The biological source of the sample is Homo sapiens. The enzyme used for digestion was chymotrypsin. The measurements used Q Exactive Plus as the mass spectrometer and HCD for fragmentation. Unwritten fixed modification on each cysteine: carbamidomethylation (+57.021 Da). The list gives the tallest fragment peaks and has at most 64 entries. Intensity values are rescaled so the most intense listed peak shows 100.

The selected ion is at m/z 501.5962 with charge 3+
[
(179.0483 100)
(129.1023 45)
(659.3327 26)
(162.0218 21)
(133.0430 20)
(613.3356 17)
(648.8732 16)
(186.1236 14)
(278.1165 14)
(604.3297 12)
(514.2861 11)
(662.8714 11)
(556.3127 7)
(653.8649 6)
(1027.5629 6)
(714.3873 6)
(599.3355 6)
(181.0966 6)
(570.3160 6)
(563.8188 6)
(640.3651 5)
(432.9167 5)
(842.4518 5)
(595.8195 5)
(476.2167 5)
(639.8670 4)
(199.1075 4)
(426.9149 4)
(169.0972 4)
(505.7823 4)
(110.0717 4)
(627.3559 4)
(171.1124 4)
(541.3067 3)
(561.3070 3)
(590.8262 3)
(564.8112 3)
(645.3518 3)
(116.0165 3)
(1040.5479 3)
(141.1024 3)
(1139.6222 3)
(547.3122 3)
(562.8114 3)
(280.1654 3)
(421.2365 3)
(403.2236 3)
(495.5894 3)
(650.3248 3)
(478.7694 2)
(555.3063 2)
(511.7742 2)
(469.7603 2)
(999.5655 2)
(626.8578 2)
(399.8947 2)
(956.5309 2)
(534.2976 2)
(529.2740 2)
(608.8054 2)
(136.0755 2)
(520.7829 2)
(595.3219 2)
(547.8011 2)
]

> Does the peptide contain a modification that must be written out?
No, none to report.

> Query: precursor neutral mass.
(m/z − 1.00728) × 3 = 1501.767 Da.

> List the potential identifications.
GKTGRVDKNAPTVC (confidence 99%)

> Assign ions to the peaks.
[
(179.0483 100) [y1]
(129.1023 45) [?]
(659.3327 26) [y12++]
(162.0218 21) [?]
(133.0430 20) [imm. C(cam)]
(613.3356 17) [b12++]
(648.8732 16) [?]
(186.1236 14) [b2]
(278.1165 14) [y2]
(604.3297 12) [b12-H2O++]
(514.2861 11) [b10++]
(662.8714 11) [b13++]
(556.3127 7) [?]
(653.8649 6) [b13-H2O++]
(1027.5629 6) [b10]
(714.3873 6) [b7]
(599.3355 6) [?]
(181.0966 6) [PT-H2O internal]
(570.3160 6) [?]
(563.8188 6) [?]
(640.3651 5) [?]
(432.9167 5) [?]
(842.4518 5) [?]
(595.8195 5) [?]
(476.2167 5) [y4]
(639.8670 4) [?]
(199.1075 4) [PT internal]
(426.9149 4) [?]
(169.0972 4) [b2-NH3]
(505.7823 4) [?]
(110.0717 4) [?]
(627.3559 4) [?]
(171.1124 4) [PT-CO internal]
(541.3067 3) [?]
(561.3070 3) [?]
(590.8262 3) [?]
(564.8112 3) [?]
(645.3518 3) [?]
(116.0165 3) [?]
(1040.5479 3) [?]
(141.1024 3) [?]
(1139.6222 3) [?]
(547.3122 3) [?]
(562.8114 3) [b11++]
(280.1654 3) [?]
(421.2365 3) [?]
(403.2236 3) [?]
(495.5894 3) [precursor-H2O+++]
(650.3248 3) [y12-H2O++]
(478.7694 2) [b9++]
(555.3063 2) [?]
(511.7742 2) [?]
(469.7603 2) [b9-H2O++]
(999.5655 2) [a10]
(626.8578 2) [?]
(399.8947 2) [?]
(956.5309 2) [b9]
(534.2976 2) [?]
(529.2740 2) [?]
(608.8054 2) [y11++]
(136.0755 2) [?]
(520.7829 2) [?]
(595.3219 2) [?]
(547.8011 2) [?]
]

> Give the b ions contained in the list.
b2, b7, b9, b10, b11, b12 and b13.

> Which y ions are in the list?
y1, y2, y4, y11 and y12.